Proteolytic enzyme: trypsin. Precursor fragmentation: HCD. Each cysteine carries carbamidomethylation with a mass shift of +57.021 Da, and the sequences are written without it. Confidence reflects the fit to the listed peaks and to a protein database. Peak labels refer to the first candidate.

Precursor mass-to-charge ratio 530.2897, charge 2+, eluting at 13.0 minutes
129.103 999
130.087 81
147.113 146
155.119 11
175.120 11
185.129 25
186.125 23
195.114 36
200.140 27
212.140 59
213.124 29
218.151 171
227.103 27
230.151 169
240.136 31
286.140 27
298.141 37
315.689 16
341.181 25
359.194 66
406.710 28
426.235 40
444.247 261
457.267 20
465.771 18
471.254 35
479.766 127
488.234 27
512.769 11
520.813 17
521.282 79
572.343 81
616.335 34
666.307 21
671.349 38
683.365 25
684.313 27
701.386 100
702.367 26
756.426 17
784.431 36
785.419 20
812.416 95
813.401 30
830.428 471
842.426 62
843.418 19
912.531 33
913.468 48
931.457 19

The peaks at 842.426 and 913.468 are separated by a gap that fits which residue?
A gap of 71.042 fits alanine (A), residue mass 71.037.

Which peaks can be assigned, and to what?
  129.103 y1-H2O
  130.087 y1-NH3
  147.113 y1
  200.140 y2-H2O
  212.140 b2-H2O
  213.124 b2-NH3
  218.151 y2
  227.103 PE internal
  230.151 b2
  298.141 PEA internal
  341.181 b3-H2O
  359.194 b3
  406.710 y7-H2O^2
  426.235 y4-H2O
  444.247 y4
  471.254 y8-NH3^2
  479.766 y8^2
  488.234 b4
  521.282 parent-H2O^2
  572.343 y5
  616.335 b5
  701.386 y6
  812.416 y7-H2O
  813.401 y7-NH3
  830.428 y7
  842.426 b7
  913.468 b8

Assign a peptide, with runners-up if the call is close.
TKEEKPEAK
ID confidence: 99%
Alternatives: none found

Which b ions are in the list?
b2, b3, b4, b5, b7 and b8.

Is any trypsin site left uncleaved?
Total missed: 1 (after K2).

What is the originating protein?
Histone deacetylase 1 (HDAC1, Q13547), residues 465 to 473.

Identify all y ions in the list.
y1, y2, y4, y5, y6, y7 and y8.